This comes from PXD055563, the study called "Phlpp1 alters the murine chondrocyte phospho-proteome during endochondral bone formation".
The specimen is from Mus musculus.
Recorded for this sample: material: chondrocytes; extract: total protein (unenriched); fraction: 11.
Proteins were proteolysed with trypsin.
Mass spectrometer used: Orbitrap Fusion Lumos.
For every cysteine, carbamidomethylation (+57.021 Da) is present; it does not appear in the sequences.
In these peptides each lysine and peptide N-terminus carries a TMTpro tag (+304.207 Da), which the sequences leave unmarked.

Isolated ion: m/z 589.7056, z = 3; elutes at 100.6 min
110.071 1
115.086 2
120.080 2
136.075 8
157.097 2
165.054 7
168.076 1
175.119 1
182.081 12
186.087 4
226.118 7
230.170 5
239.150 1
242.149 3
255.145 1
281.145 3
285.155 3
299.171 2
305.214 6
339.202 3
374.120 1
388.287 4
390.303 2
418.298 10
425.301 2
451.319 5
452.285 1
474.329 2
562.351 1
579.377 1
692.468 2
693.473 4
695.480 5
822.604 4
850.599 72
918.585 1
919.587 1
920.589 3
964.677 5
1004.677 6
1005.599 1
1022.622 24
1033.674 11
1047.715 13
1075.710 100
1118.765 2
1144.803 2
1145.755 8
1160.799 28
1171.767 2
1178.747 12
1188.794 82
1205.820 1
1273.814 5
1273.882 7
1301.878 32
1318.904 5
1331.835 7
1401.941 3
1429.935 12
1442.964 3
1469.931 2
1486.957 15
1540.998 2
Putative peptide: LKPQLLQGVY
Confidence in the match: 99%
Not ruled out: none
Modified residues: only the fixed ones
Precursor error: -0.1 ppm
Bonds covered: 9 of 9
Assignments: {"136.075": "Y immonium", "157.097": "int(GV)", "182.081": "y1", "186.087": "int(QG)", "226.118": "int(PQ)", "242.149": "int(QL)", "285.155": "int(QGV)", "299.171": "int(LQG)", "305.214": "cleaved tag", "339.202": "int(PQL)", "390.303": "a1", "418.298": "b1", "452.285": "int(PQLL)", "474.329": "b3^2", "822.604": "a2", "850.599": "b2", "1047.715": "a4", "1075.710": "b4", "1160.799": "a5", "1171.767": "b5-NH3", "1188.794": "b5", "1273.882": "a6", "1301.878": "b6", "1401.941": "a7", "1429.935": "b7", "1469.931": "b8-NH3", "1486.957": "b8"}